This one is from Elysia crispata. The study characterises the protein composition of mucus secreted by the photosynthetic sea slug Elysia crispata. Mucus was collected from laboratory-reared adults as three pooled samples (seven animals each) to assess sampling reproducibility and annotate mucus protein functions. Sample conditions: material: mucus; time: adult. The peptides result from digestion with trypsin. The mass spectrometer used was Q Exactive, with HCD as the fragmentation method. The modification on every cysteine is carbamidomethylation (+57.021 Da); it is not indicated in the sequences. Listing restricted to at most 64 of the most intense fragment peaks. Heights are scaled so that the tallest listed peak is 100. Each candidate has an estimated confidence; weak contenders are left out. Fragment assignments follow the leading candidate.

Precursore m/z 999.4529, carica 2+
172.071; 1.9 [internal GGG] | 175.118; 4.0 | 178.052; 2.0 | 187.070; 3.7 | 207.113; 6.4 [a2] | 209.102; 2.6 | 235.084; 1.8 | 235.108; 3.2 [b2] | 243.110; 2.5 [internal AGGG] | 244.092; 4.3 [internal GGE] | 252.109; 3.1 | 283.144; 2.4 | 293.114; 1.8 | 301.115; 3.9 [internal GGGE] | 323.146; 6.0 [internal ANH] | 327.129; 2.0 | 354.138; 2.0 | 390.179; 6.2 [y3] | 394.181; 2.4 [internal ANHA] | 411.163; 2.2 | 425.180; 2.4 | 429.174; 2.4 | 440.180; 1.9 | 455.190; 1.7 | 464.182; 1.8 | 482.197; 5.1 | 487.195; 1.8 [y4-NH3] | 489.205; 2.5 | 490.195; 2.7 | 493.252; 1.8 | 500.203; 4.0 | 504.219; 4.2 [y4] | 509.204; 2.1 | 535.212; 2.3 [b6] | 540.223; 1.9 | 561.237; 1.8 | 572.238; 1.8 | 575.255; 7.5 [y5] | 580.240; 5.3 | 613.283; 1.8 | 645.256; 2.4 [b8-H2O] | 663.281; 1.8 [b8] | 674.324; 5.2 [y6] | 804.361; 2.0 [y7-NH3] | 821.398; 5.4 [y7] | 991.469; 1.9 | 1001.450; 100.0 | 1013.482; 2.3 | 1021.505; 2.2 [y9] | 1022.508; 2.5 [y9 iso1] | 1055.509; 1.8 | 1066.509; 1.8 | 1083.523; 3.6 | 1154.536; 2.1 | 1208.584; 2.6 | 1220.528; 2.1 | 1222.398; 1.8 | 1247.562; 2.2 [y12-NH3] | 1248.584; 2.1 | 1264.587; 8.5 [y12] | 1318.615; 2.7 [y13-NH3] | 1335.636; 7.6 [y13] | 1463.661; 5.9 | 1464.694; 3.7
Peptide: YAGGGEGAAGGESLFVANHAY
Estimated confidence: very high
Modifications: none | Chemical formula: C88H124N24O30 | Monoisotopic mass: 1996.8915 Da | Precursor error: -0.1 ppm | Share of listed intensity explained: 32% | Backbone bonds with an ion: 10 of 20 | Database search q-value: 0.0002 | Protein match: Fructose-bisphosphate aldolase (RRG08_045548, A0AAE1AD25) | Neutral mass: 1996.891 Da